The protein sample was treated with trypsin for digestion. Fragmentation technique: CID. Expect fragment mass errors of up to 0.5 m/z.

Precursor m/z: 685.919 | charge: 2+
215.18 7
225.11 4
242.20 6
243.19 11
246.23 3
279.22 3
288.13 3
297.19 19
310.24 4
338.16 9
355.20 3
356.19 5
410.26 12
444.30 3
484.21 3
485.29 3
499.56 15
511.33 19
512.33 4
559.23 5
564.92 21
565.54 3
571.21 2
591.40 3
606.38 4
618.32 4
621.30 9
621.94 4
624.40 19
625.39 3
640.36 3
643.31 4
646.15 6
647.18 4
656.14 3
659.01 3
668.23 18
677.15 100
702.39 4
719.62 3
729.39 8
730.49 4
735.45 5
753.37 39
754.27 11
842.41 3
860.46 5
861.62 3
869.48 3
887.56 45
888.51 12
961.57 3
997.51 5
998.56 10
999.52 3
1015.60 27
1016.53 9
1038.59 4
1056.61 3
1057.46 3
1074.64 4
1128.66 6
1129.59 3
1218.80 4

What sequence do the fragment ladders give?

The precursor at m/z 685.919, charge 2+, has a neutral mass of 1369.823 Da.

Take water plus a proton (19.018) as the start and read the y series from the C-terminus:
y? 297.19: +278.17 = possibly D + Y, or F + M, or M + M(+15.99)
y? 410.26: +113.07 = L/I
y? 511.33: +101.07 = T
y? 624.40: +113.07 = L/I
y? 753.37: +128.97 = E
y? 887.56: +134.19 = an open gap
y? 1015.60: +128.04 = K/Q
y? 1128.66: +113.06 = L/I
Last y ion to MH+: 242.17 = possibly E + L/I, or K/Q + N

b series, read from the N-terminus, beginning at a proton (1.007):
b2 243.19: +242.18 = possibly E + L/I, or K/Q + N
b3 356.19: +113.00 = L/I
b4 484.21: +128.02 = K/Q
b? 618.32: +134.11 = an open gap
b? 860.46: +242.14 = possibly E + L/I, or K/Q + N
b? 961.57: +101.11 = T
b? 1074.64: +113.07 = L/I
b? 1218.80: +144.16 = possibly G + S
From: last b ion; to: whole peptide (MH+ - H2O); difference: 134.02 = an open gap

These singly charged ions give only part of the sequence: [242.18]L(K/Q)[134.11]ELTL[144.16][134.02]. L = Leu or Ile.

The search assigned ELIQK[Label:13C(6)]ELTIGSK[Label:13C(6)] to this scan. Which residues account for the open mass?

- EL: calculated 242.127, observed 242.18
- K[Label:13C(6)]: calculated 134.115, observed 134.11
- GS: calculated 144.053, observed 144.16
- K[Label:13C(6)]: calculated 134.115, observed 134.02
Calculated mass 1369.822 Da; observed 1369.823 Da.

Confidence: very strong
Peak identities:
mz,ion
677.15,p-H2O 2+
887.56,y8
753.37,y7
1015.60,y9
564.92,y10 2+
511.33,y5
297.19,y3
624.40,y6
499.56,y9-H2O 2+
410.26,y4
888.51,y8 13C
243.19,b2
754.27,y7 13C
998.56,y9-NH3
1016.53,y9 13C
338.16,b3-H2O
621.30,y11 2+
729.39,b6-H2O
215.18,a2
1128.66,y10
356.19,b3
860.46,b7
735.45,y7-H2O
997.51,y9-H2O
1074.64,b9
225.11,b2-H2O
1218.80,b11
512.33,y5 13C
606.38,y6-H2O
618.32,b5
999.52,y9-NH3 13C
842.41,b7-H2O
444.30,y8 2+
961.57,b8
1056.61,b9-H2O
625.39,y6 13C
279.22,y3-H2O
484.21,b4
869.48,y8-H2O
861.62,b7 13C
1057.46,b9-H2O 13C
1129.59,y10 13C